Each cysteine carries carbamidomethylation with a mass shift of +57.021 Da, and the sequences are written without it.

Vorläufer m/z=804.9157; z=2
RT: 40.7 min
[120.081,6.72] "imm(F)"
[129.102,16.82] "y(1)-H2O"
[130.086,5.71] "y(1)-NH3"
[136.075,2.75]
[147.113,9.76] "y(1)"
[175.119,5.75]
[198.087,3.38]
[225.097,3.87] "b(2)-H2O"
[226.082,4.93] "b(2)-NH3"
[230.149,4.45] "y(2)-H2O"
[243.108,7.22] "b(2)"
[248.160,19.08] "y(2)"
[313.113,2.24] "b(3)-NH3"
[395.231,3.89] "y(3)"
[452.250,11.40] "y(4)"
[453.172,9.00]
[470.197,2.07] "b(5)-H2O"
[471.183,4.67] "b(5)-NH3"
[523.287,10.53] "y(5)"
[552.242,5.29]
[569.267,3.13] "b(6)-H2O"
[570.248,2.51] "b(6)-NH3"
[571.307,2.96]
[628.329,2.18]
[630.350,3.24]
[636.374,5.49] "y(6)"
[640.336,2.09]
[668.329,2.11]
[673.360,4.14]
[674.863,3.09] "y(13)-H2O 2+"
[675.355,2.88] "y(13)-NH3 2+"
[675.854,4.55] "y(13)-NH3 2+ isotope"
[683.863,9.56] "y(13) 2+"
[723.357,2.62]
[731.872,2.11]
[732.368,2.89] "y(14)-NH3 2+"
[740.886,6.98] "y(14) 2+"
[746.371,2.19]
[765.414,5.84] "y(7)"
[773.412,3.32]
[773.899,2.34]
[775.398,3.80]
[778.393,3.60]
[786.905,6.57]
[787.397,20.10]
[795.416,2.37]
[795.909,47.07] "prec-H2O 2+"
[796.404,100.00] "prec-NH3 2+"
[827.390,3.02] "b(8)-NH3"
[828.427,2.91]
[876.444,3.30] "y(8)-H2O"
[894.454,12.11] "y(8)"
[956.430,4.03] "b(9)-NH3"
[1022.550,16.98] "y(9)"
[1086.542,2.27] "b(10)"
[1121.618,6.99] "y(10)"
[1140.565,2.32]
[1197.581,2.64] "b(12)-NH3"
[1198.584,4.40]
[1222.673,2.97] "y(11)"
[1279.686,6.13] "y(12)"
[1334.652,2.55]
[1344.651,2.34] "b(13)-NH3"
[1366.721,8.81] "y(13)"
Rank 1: QNSGTVKEEIAGFTK, very high
Mods: none
Monoisotopic mass: 1607.8155 Da
Error: +0.8 ppm
Backbone bonds with an ion: 14 of 14
Protein match: Apolipophorin-III (A0A7M7G3C1)
Organism: Nasonia vitripennis
Observed mass: 1607.817 Da
Residues the ladder does not order: none

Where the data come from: Biological source: Nasonia vitripennis. enzyme=trypsin. Mass spectrometer: Q Exactive HF.